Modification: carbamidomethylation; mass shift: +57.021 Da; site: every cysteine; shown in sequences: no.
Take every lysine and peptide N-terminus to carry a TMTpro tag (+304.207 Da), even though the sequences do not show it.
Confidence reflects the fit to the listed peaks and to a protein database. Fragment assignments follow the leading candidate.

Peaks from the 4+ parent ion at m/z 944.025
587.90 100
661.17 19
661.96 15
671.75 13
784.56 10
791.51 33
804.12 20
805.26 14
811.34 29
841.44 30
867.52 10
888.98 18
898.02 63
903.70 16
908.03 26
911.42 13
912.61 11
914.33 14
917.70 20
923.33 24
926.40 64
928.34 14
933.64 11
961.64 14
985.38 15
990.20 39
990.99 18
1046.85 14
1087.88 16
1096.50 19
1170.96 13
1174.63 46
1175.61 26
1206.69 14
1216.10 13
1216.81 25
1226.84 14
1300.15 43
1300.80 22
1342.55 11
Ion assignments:
- y(5)++, 587.90
- b(9)++, 671.75
- y(8)++, 791.51
- y(17)+++, 811.34
- b(12)++, 841.44
- b(13)-H2O++, 888.98
- b(13)++, 898.02
- b(14)-H2O++, 917.70
- b(14)++, 926.40
- y(12)++, 961.64
- y(13)++, 990.20
- y(14)++ or b(17)++, 1046.85
- b(18)++, 1096.50
- y(5), 1174.63
- y(5) 13C, 1175.61
- y(17)++, 1216.10
- b(20)++, 1226.84
- b(21)++, 1300.15
- b(9), 1342.55
Rank 1: THTCPPCP[Oxidation]APELLGGPSVFLFPPKPK
Probability: 0.20
Other contenders: THTCP[Oxidation]PCPAPELLGGPSVFLFPPKPK (prob. 0.05); THTCPP[Oxidation]CPAPELLGGPSVFLFPPKPK (prob. 0.05); anything else (prob. 0.70)
Same sequence; the site is what is uncertain.
Measured neutral mass: 3772.071 Da

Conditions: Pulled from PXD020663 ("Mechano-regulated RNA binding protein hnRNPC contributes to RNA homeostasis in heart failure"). Sample species: Homo sapiens. The digestion used trypsin. Instrument: Orbitrap Fusion Lumos; fragmentation: CID. Low-resolution MS/MS; allow 0.5 m/z on fragment masses.